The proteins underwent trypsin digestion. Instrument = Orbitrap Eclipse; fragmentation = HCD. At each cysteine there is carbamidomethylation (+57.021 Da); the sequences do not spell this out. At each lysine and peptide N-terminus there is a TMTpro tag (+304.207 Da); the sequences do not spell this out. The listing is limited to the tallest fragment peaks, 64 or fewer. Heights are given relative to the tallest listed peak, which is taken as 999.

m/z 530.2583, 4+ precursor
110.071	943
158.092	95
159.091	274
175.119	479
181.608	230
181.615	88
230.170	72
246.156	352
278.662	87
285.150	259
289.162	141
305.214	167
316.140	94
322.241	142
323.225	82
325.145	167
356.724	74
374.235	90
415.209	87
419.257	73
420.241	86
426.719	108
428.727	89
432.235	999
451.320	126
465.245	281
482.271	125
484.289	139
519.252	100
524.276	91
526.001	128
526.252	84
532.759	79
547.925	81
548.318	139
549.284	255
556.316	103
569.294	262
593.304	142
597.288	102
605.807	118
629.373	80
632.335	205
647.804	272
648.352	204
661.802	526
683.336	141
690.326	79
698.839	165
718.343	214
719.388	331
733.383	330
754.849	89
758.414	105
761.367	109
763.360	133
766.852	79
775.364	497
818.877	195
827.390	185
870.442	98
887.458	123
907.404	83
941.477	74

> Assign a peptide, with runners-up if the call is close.
CQEADREELNHWAR (prob. 99%)

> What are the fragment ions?
* 432.235 = y3+
* 110.071 = imm H
* 661.802 = b8++
* 775.364 = b10++
* 175.119 = y1+
* 246.156 = y2+
* 465.245 = b1+
* 159.091 = imm W
* 569.294 = y4+
* 285.150 = y4++
* 718.343 = b9++
* 818.877 = y13-NH3++
* 827.390 = y13++
* 305.214 = intact tag
* 698.839 = y11++
* 593.304 = b2+
* 683.336 = y5+
* 763.360 = y12++
* 526.001 = precursor-NH3++++
* 605.807 = y9++
* 158.092 = y1-NH3+
* 754.849 = y12-NH3++
* 415.209 = y3-NH3+
* 526.252 = precursor-NH3++++ M+1
* 766.852 = b10-NH3++
* 690.326 = y11-NH3++
* 532.759 = b6++

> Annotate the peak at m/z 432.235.
The m/z 432.235 peak is y3+, meaning the last 3 residues (WAR), charge 1+.

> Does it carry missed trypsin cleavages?
The peptide has 1, after R6.

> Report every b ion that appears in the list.
b1, b2, b6, b8, b9 and b10.